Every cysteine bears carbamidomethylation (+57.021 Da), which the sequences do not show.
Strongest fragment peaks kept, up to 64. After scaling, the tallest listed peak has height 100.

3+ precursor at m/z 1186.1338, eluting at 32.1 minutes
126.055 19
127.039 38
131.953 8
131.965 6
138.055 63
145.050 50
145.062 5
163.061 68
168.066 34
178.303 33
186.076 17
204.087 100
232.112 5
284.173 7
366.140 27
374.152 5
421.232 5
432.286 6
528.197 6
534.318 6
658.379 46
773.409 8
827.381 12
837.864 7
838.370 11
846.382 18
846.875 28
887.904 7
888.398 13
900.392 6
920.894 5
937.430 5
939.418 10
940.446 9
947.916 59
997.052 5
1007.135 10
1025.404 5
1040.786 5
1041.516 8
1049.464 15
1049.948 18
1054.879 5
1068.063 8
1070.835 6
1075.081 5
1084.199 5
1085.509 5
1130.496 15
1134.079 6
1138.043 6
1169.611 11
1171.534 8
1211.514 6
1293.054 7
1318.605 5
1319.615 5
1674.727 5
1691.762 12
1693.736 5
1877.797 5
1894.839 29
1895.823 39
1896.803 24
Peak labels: HexNAc fragment oxonium (138.055), HexNAc-2H2O oxonium (168.066), HexNAc-H2O oxonium (186.076), HexNAc oxonium (204.087), a(2) (232.112), y(2) (284.173), HexHexNAc oxonium (366.140), b(3) (374.152), y(3) (421.232), Hex2HexNAc oxonium (528.197), y(4) (534.318), Y0^2 (846.382), y(7) (937.430), Y1^2 (947.916), b(8)-H2O (1025.404), Y2^2 (1049.464), Y3^2 (1130.496), y(9) (1171.534), Y4^2 (1211.514), y(10) (1318.605), y(10) isotope (1319.615), Y0 (1691.762), Y1 (1894.839)
Likeliest peptide: CVN[Glycan:HexNAc2Hex9]FSFCQDLHHK
Match probability: 90%
Alternative assignments: n/a
Chemical formula: C143H222N24O76S2
Calculated monoisotopic mass: 3555.3686 Da
Precursor mass error: +3.1 ppm
Bond coverage: 6 of 12
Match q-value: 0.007
From protein: Insulin receptor (INSR, P06213)
Position in protein: 280-292
Precursor neutral mass: 3555.380 Da
Order not shown by the fragments: C1-N3, S5-F6, C7-D9, H12-K13

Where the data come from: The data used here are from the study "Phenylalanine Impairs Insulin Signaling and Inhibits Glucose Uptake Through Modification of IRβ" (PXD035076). Sample species: Homo sapiens. Conditions of this sample: strain: HepG2; material: cells; genotype: ectopic expression of FLAG-tagged insulin receptor; extract: anti-FLAG immunoprecipitation of insulin receptor, on-bead trypsin digest. Digest: trypsin. The instrument in this experiment was Orbitrap Fusion Lumos; ions were fragmented by HCD.